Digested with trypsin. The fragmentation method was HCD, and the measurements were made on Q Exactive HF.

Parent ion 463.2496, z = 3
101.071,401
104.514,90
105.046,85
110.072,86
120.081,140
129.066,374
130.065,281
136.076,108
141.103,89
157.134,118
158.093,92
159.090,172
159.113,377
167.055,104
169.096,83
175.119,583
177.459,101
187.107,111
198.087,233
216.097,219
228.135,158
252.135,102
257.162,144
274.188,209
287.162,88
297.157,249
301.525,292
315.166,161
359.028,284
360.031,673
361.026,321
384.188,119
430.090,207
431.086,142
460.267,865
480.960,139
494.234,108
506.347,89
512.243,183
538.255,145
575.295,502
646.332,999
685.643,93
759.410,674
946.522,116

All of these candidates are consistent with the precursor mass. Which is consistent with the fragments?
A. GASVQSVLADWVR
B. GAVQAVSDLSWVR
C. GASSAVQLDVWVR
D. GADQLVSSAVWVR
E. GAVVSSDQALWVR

Answer: A

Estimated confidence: 0.99
Fragment matches: 101.071 = a(2), 129.066 = b(2), 158.093 = y(1)-NH3, 159.090 = immonium W, 159.113 = internal SV-CO, 169.096 = internal SV-H2O, 175.119 = y(1), 187.107 = internal SV, 198.087 = b(3)-H2O, 216.097 = b(3), 228.135 = internal VQ, 257.162 = y(2)-NH3, 274.188 = y(2), 297.157 = b(4)-H2O, 315.166 = b(4), 460.267 = y(3), 512.243 = b(6)-H2O, 575.295 = y(4), 646.332 = y(5), 759.410 = y(6)